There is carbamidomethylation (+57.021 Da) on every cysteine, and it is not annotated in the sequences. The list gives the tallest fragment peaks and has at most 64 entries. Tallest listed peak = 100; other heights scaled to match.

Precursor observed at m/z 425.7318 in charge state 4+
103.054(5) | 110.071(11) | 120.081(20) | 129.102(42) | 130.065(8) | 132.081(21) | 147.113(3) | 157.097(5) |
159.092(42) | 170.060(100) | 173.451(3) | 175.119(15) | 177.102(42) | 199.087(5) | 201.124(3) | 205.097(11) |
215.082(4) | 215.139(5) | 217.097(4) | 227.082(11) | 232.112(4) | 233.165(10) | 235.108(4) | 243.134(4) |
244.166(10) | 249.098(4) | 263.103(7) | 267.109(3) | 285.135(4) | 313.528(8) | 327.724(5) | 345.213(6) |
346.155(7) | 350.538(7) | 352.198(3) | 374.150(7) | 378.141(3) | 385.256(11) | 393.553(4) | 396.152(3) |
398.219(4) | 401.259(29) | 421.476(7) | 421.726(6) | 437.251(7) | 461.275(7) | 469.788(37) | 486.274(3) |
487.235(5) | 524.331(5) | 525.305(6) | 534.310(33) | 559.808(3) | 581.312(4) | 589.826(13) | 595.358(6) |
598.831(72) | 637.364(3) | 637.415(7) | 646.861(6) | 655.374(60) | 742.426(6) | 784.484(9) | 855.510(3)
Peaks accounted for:
y9^2+ 598.831
y10^2+ 655.374
imm(W) 159.092
internal-GF-CO 177.102
y7^2+ 469.788
y8^2+ 534.310
y6^2+ 401.259
imm(F) 120.081
y1 175.119
y9-H2O^2+ 589.826
internal-GF 205.097
y3 385.256
imm(H) 110.071
y6-NH3 784.484
y7^3+ 313.528
parent-NH3^4+ 421.476
y5-NH3 637.415
y7-NH3^2+ 461.275
y10^3+ 437.251
y8-H2O^2+ 525.305
y10-NH3^2+ 646.861
parent-NH3^4+ iso1 421.726
y5^2+ 327.724
y4-NH3 524.331
internal-LE-CO 215.139
internal-HF 285.135
internal-LE 243.134
internal-HFI 398.219
internal-EH-H2O 249.098
y11^3+ 486.274
internal-EH 267.109
internal-EEH-H2O 378.141
internal-EEH 396.152
Shortlist:
* WGFLEEHFIRPIR | 0.99
Molecular formula: C82H118N22O18 | Error: -0.8 ppm | Intensity explained: 62% | Protein match: Glycine--tRNA ligase beta subunit (glyS, A0AA86AMJ0) | Observed mass: 1698.898 Da | Residues the ladder does not order: W1-G2, I9-R10, P11-I12

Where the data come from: Species in the dataset: Sulfurospirillum multivorans and Sulfurospirillum cavolei NBRC 109482. Cells lysed by bead mill; crude extract run briefly into SDS gel, band excised, reduced, alkylated, trypsin digested, ZipTip desalted; nano-LC C18 90 min gradient, Orbitrap Fusion DDA with HCD. Experimental condition: material: cells; extract: crude extract, short SDS gel cleanup. Cleaved with trypsin. Spectra were recorded on Orbitrap Fusion using HCD fragmentation.